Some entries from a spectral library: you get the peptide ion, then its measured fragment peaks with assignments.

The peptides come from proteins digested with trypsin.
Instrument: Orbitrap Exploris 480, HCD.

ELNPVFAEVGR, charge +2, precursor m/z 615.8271
<peaks>
* 102.055; 1310 "a1"
* 120.081; 1395 "imm. F"
* 129.102; 810
* 136.076; 966
* 147.113; 874
* 169.134; 2195 "int. PV-CO"
* 175.119; 776 "y1"
* 185.165; 524
* 197.128; 3093 "int. PV"
* 215.139; 3791 "a2"
* 225.123; 1603 "b2-H2O"
* 230.077; 702
* 232.140; 529 "y2"
* 243.134; 2661 "b2"
* 268.165; 541
* 294.145; 520
* 311.171; 702 "int. NPV"
* 331.204; 556
* 339.166; 1870 "b3-H2O"
* 357.176; 1005 "b3"
* 437.742; 1413 "y8²⁺"
* 460.251; 905 "y4"
* 477.736; 667
* 531.288; 2420 "y5"
* 627.383; 1053
* 678.357; 6196 "y6"
* 702.337; 576
* 703.345; 1157
* 777.429; 1518 "y7"
* 814.408; 633
* 817.396; 924
* 855.496; 511
* 874.476; 9999 "y8"
* 926.530; 978
* 954.480; 614
* 987.534; 918
* 988.521; 2319 "y9"
* 999.505; 597 "b9"
* 1000.512; 843
* 1112.570; 698
</peaks>
Estimated probability: 99%

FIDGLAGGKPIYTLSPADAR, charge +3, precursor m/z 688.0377
<peaks>
* 120.081; 7294 "imm. F"
* 129.102; 4213
* 136.076; 4401 "imm. Y"
* 175.119; 1030 "y1"
* 185.165; 1208
* 186.124; 1442 "int. GK"
* 214.155; 2300
* 233.165; 9999 "a2"
* 237.123; 2115 "int. YT-CO"
* 242.150; 2751
* 243.146; 1134 "b2-H2O"
* 246.156; 4831 "y2"
* 261.160; 2319 "b2"
* 265.119; 1380 "int. YT"
* 286.140; 2076 "int. IDG"
* 314.182; 1091 "int. AGGK"
* 338.207; 1056
* 376.187; 1295 "b3"
* 433.209; 2004 "b4"
* 518.298; 1131
* 529.273; 4096 "y5"
* 616.304; 4697 "y6"
* 679.378; 2773
* 697.329; 1029
* 698.331; 1827
* 720.403; 1144
* 723.391; 998 "y14²⁺"
* 729.391; 1898 "y7"
* 758.908; 2054 "y15²⁺"
* 830.439; 2368 "y8"
* 843.962; 1053 "y17²⁺"
* 849.449; 1418
* 868.439; 1015
* 869.443; 1133
* 901.479; 4428 "y18²⁺"
* 950.495; 2602
* 993.499; 1892 "y9"
* 1021.531; 3947
* 1134.615; 3054
* 1203.637; 6967 "y11"
</peaks>
Estimated probability: 99%

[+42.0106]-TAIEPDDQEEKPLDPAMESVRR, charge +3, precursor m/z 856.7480
<peaks>
* 157.133; 1023 "int. AI-CO"
* 175.119; 957 "y1"
* 185.128; 939 "int. AI"
* 197.092; 4044 "b2-H2O"
* 215.102; 1131 "b2"
* 237.134; 872
* 243.133; 1002 "int. IE"
* 300.191; 3695 "a3"
* 314.171; 803 "int. AIE"
* 328.186; 6215 "b3"
* 457.231; 830 "b4"
* 473.249; 4623 "y8²⁺"
* 635.831; 966 "y11²⁺"
* 699.886; 445 "y12²⁺"
* 700.378; 354
* 704.674; 1494
* 714.252; 561
* 764.401; 571 "y13²⁺"
* 808.404; 448
* 828.921; 353 "y14²⁺"
* 842.342; 511
* 888.456; 1184
* 892.953; 920 "y15²⁺"
* 945.492; 5500 "y8"
* 950.461; 888 "y16²⁺"
* 989.502; 481
* 1003.474; 493
* 1007.978; 377 "y17²⁺"
* 1008.472; 532 "y17²⁺ M+1"
* 1048.000; 693 "y18-NH3²⁺"
* 1056.510; 9999 "y18²⁺"
* 1112.021; 1222 "y19-H2O²⁺"
* 1121.033; 2791 "y19²⁺"
* 1167.516; 3075
* 1177.569; 686 "y20²⁺"
* 1278.531; 451
* 1296.564; 955
* 1331.654; 367
* 1478.725; 973
* 1623.733; 572 "b14"
</peaks>
Estimated probability: 99%